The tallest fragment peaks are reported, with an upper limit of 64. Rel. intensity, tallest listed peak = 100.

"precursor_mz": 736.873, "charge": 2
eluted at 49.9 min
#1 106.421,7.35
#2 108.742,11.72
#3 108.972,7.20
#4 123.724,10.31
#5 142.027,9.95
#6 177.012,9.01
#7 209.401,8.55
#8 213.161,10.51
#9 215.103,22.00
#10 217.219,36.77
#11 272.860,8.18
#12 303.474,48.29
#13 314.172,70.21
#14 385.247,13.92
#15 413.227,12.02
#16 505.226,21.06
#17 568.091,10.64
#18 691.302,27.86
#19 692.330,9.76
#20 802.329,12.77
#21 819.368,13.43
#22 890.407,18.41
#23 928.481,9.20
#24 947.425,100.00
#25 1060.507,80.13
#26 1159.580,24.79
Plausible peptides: {"VDVVLGAQWGDEGK": 0.99}
Molecular formula: C65H101N17O22; Monoisotopic mass: 1471.7307 Da; Share of listed intensity explained: 65%; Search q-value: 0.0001; Measured neutral mass: 1471.731 Da; Order not fixed by the main ion series: V1-D2, G10-K14
Peak annotations: internal VL = 213.161, b(2) = 215.103, b(3) = 314.172, y(5) = 505.226, y(6) = 691.302, y(7)-17 = 802.329, y(7) = 819.368, y(8) = 890.407, y(9) = 947.425, y(10) = 1060.507, y(11) = 1159.580

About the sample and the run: Biological source: Drosophila melanogaster. Sample conditions: material: cultured cells; medium: Schneider's Drosophila medium; time: 48 h. Protein digestion was performed with trypsin. Mass spectrometer: Q Exactive HF. Fragmentation method: HCD.